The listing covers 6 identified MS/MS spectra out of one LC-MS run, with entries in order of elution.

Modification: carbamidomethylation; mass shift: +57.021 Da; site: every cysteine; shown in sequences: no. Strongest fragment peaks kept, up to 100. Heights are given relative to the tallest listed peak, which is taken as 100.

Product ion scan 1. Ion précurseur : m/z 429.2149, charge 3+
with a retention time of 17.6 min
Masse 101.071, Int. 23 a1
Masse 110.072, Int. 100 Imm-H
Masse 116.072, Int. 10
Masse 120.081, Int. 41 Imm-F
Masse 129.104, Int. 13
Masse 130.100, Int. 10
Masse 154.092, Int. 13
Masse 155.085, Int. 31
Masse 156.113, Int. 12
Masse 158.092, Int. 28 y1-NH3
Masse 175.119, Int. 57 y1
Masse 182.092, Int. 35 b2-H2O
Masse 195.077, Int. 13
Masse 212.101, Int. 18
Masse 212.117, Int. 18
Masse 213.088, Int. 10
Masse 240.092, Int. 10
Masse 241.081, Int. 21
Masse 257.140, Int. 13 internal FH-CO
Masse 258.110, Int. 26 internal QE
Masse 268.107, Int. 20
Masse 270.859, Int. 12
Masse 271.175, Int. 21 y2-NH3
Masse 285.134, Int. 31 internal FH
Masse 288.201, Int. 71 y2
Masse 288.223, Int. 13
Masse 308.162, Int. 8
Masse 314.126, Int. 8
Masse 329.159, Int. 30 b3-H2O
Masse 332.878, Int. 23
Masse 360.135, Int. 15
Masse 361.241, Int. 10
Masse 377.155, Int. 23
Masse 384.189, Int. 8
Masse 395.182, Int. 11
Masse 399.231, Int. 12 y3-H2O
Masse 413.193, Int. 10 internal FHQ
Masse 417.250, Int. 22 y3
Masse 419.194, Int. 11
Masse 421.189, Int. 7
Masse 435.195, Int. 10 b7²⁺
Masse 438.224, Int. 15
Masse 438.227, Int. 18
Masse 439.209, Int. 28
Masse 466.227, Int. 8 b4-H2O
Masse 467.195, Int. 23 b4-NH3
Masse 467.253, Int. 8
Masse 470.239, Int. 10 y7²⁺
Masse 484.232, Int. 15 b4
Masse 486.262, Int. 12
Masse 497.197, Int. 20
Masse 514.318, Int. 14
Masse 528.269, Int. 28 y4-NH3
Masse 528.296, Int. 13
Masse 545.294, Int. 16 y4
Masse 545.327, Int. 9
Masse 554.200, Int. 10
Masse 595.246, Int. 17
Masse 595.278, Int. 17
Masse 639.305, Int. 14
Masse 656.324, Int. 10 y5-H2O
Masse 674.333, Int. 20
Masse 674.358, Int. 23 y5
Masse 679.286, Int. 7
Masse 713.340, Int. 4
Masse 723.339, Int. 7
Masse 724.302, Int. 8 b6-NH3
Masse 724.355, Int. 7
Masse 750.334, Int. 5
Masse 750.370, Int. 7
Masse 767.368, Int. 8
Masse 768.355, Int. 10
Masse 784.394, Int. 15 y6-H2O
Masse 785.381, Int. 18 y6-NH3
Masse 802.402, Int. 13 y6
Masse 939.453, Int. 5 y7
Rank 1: QAFHQEQELR, 99%

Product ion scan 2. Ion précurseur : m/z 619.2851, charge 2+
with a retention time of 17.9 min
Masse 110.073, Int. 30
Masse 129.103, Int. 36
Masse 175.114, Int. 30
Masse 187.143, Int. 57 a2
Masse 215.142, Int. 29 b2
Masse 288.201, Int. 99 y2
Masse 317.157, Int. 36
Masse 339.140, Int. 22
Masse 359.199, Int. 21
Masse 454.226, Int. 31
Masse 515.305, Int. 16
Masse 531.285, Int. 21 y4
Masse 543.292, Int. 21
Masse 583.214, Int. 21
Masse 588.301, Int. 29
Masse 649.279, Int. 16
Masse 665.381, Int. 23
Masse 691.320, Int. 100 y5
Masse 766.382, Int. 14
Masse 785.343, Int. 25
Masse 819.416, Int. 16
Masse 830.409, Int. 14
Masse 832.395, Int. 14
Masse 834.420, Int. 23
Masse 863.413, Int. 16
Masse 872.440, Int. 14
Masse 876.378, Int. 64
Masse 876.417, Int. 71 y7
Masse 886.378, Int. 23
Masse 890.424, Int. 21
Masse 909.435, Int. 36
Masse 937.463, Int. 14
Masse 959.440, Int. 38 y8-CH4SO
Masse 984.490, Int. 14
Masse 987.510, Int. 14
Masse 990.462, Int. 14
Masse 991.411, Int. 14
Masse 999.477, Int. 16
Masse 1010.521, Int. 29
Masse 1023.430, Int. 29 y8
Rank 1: TLM[Oxidation]GQCQDLR, 99%

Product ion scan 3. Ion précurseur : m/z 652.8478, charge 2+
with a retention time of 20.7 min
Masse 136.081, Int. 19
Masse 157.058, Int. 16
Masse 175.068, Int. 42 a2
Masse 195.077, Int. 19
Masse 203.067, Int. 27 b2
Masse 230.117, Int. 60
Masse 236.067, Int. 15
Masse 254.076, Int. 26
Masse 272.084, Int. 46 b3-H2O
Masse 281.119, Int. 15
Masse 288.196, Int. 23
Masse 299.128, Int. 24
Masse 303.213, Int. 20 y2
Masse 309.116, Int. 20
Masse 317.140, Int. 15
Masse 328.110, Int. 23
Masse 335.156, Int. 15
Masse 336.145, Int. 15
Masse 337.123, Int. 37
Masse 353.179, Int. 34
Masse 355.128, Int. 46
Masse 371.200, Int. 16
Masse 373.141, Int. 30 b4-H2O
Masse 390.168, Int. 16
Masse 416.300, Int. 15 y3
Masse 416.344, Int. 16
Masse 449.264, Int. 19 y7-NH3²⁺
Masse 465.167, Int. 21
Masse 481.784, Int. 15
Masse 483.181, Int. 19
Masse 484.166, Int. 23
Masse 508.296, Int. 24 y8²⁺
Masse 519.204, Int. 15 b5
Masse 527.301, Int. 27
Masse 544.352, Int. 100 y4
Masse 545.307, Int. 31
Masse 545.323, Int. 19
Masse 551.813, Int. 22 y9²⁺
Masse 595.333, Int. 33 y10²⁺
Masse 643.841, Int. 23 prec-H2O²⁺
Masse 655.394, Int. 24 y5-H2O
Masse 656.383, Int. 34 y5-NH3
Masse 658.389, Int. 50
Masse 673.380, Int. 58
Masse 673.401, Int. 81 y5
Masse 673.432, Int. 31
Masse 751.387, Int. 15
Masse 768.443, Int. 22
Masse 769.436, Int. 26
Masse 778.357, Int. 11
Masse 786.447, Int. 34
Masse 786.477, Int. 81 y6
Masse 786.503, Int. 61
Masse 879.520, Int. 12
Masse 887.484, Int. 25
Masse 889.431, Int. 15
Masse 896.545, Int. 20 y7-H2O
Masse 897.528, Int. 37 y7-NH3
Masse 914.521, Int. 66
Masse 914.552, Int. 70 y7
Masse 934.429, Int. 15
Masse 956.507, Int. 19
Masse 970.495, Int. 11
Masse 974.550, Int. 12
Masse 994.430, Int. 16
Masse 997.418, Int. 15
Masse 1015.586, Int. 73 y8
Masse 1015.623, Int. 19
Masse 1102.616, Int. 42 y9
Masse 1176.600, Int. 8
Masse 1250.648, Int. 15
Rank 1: DSSTQIEQLRK, 99%

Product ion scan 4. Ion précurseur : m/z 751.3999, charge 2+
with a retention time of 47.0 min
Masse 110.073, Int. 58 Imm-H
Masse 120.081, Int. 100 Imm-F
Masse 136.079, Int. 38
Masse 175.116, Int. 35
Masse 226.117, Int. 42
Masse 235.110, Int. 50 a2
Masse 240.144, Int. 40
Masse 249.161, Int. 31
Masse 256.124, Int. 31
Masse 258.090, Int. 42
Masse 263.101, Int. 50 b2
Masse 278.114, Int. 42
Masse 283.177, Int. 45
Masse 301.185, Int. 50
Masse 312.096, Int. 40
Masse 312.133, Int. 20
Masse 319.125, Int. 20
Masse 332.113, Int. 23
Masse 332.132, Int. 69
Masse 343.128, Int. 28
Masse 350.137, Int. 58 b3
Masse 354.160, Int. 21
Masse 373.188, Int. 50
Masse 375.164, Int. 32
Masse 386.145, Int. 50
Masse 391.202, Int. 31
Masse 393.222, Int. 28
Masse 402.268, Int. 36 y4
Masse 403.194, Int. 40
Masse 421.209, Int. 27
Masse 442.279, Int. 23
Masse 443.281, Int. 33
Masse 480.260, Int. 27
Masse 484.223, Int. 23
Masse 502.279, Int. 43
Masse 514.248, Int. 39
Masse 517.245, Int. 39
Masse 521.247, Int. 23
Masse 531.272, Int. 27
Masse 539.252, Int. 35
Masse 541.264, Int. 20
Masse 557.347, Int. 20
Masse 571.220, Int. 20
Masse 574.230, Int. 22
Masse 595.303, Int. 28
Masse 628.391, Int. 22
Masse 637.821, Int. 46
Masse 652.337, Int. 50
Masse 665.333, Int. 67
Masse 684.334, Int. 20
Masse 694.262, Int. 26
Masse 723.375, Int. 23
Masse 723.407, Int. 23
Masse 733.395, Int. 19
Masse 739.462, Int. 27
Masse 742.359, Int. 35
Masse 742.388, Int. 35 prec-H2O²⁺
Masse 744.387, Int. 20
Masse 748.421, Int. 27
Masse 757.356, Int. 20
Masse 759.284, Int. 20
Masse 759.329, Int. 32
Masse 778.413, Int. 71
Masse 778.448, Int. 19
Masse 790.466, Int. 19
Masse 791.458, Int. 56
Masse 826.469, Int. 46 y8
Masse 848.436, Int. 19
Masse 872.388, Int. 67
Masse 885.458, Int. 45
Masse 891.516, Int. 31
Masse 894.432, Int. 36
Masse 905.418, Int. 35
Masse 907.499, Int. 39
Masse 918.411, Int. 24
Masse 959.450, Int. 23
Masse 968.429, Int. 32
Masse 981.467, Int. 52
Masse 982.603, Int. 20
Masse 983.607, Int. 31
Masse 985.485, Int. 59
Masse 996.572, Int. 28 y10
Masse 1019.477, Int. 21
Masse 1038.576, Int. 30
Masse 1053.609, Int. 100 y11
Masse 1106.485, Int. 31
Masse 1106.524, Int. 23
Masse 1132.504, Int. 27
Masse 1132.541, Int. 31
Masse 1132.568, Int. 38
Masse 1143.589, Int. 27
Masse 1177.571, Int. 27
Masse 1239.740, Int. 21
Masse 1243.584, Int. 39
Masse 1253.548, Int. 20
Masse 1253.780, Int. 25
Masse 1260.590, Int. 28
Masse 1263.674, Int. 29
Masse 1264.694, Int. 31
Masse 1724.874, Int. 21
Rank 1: FDSVGGLSSHIAALK, 90%

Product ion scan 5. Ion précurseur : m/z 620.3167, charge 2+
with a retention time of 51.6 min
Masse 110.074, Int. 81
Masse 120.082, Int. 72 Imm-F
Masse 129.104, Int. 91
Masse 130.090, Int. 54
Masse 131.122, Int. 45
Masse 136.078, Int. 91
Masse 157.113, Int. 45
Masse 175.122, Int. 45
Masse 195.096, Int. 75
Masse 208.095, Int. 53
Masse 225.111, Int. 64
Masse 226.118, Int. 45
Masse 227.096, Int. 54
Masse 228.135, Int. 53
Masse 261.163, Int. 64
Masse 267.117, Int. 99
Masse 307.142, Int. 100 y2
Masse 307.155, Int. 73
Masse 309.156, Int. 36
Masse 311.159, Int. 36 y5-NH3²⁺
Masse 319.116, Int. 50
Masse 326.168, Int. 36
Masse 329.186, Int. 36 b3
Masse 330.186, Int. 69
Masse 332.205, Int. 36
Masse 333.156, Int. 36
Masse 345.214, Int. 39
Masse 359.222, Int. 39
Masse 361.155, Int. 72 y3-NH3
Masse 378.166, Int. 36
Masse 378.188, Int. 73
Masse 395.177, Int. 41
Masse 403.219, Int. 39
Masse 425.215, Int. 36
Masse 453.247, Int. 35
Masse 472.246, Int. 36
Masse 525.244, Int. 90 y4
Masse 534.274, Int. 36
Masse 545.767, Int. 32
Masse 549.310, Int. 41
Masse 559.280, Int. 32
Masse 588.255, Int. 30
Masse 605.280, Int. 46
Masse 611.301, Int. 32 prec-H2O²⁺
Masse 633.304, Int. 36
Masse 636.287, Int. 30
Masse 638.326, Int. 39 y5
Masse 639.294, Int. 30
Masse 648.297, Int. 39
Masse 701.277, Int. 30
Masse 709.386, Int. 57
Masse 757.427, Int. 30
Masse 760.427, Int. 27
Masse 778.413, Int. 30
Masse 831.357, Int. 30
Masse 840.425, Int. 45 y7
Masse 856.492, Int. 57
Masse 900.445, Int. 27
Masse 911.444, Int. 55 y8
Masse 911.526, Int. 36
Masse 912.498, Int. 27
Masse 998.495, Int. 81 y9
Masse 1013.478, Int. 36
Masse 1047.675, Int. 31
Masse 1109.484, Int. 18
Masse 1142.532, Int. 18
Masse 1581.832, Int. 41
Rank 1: LQSAMALFACK, 98%

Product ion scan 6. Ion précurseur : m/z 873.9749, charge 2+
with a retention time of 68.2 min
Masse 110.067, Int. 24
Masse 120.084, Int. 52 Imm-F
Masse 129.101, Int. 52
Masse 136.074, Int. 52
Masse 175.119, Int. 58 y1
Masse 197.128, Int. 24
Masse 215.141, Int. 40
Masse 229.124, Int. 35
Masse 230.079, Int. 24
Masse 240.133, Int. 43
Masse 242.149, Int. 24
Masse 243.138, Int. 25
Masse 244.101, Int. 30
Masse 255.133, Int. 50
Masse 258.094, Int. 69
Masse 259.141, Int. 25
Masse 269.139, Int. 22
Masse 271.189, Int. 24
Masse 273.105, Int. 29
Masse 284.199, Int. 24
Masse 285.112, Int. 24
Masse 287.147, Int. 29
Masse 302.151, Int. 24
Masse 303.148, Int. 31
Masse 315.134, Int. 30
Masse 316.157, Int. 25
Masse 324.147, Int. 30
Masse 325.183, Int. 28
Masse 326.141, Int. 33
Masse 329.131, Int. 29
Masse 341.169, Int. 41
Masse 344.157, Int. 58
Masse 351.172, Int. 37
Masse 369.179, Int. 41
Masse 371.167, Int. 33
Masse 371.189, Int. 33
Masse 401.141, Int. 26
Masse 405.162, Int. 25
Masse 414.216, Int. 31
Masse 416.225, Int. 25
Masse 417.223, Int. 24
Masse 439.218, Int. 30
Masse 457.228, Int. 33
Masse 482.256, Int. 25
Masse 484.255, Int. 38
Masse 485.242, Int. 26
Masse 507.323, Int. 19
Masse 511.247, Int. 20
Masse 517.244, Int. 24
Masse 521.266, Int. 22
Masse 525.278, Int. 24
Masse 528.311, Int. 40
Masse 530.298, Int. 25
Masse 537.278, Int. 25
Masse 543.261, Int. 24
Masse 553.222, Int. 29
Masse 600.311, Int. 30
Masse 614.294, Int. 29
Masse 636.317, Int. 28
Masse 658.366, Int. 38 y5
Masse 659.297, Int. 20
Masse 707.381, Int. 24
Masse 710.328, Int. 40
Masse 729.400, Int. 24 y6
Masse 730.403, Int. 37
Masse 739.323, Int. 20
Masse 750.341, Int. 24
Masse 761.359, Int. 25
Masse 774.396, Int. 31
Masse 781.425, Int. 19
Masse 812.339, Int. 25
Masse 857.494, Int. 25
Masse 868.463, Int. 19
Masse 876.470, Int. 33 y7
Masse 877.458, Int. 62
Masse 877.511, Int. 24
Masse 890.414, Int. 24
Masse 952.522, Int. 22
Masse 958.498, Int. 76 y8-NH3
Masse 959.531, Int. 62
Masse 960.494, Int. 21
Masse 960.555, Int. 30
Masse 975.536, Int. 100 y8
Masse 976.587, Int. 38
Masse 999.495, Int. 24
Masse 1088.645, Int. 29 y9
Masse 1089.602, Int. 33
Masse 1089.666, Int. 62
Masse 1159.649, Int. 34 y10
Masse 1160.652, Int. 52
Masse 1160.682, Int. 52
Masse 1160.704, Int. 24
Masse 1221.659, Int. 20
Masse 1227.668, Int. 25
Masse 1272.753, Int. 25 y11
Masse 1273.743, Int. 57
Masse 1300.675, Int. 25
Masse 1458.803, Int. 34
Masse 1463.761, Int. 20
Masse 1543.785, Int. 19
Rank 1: MSANALAIVFAPCILR, 90%

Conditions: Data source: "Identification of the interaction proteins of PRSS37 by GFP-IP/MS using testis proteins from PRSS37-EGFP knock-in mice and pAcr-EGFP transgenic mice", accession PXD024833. Taxon: Mus musculus. Experimental condition: material: testis; genotype: PRSS37-EGFP knock-in heterozygous; extract: anti-GFP immunoprecipitation. Digest: trypsin. Instrument used: TripleTOF 5600.